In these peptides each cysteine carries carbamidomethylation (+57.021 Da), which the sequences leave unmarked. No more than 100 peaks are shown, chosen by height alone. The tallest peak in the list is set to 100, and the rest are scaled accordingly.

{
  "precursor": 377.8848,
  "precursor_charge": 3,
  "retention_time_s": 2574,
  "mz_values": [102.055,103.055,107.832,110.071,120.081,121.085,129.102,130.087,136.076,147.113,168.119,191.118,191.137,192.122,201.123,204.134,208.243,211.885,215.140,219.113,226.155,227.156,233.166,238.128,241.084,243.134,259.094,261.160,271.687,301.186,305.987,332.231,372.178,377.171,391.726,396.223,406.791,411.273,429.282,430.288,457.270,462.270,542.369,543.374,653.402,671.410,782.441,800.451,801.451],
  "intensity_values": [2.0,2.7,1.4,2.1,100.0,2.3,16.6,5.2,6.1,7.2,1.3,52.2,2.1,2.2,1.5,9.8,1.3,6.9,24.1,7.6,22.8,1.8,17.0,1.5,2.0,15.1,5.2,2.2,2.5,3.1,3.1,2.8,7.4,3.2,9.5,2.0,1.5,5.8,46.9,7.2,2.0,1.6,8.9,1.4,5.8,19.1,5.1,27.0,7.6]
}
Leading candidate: AFIEELPKGK (prob. 0.99)
Modified residues: none; Molecular formula: C53H86N12O15; Matched intensity: 92%; Cleavages seen: 8 of 9; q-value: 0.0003; Observed mass: 1130.633 Da; Order taken from the database: A1-F2
Annotated peaks: 102.06: imm(E), 120.08: imm(F), 121.09: imm(F) M+1, 129.10: y1-H2O, 130.09: y1-NH3, 147.11: y1, 191.12: a2, 192.12: a2 M+1, 204.13: y2, 215.14: IE-CO internal, 219.11: b2, 226.16: PK internal, 227.16: PK internal M+1, 233.17: FI-CO internal, 241.08: EE-H2O internal, 243.13: IE internal, 259.09: EE internal, 261.16: FI internal, 271.69: y5++, 332.23: y3, 372.18: IEE internal, 391.73: y7-H2O++, 411.27: y4-H2O, 429.28: y4, 430.29: y4 M+1, 457.27: y8++, 542.37: y5, 543.37: y5 M+1, 653.40: y6-H2O, 671.41: y6, 782.44: y7-H2O, 800.45: y7, 801.45: y7 M+1

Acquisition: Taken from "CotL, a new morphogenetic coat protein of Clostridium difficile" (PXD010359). Sample species: Clostridioides difficile 630. Recorded for this sample: strain: 630; material: spores; extract: total spore proteins, urea 8 M. The digestion used trypsin. Spectra were acquired by HCD fragmentation; the instrument was Q Exactive HF.